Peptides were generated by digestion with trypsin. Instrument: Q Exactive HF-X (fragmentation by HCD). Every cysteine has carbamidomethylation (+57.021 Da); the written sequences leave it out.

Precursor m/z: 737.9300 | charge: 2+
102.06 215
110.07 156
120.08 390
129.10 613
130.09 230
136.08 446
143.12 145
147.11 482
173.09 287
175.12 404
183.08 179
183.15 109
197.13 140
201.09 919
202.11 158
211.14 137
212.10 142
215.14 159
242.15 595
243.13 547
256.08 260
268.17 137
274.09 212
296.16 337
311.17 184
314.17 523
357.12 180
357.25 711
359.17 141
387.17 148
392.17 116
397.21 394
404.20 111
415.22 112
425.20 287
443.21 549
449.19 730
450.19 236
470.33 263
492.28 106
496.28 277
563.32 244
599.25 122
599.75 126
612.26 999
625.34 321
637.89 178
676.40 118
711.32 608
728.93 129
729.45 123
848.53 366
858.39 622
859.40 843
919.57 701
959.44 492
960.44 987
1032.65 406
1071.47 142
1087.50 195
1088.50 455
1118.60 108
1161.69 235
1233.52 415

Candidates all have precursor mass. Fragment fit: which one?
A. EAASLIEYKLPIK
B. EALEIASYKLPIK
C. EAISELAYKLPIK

Candidate B. Matched b and y ions by option: 6 for A, 12 for B and 8 for C.

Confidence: confident, 99%
Fragment assignments: y1 (147.11) | y3 (357.25) | y4 (470.33) | y7 (848.53) | y8 (919.57) | y9 (1032.65) | y10 (1161.69) | y11^2 (637.89) | b2 (201.09) | b3 (314.17) | b4 (443.21) | b10 (1118.60) | y1-H2O (129.10) | y1-NH3 (130.09) | b2-H2O (183.08) | b3-H2O (296.16) | b4-H2O (425.20) | a1 (102.06) | a2 (173.09) | a4 (415.22) | prec-H2O^2 (728.93) | int SYKL (492.28) | imm Y (136.08)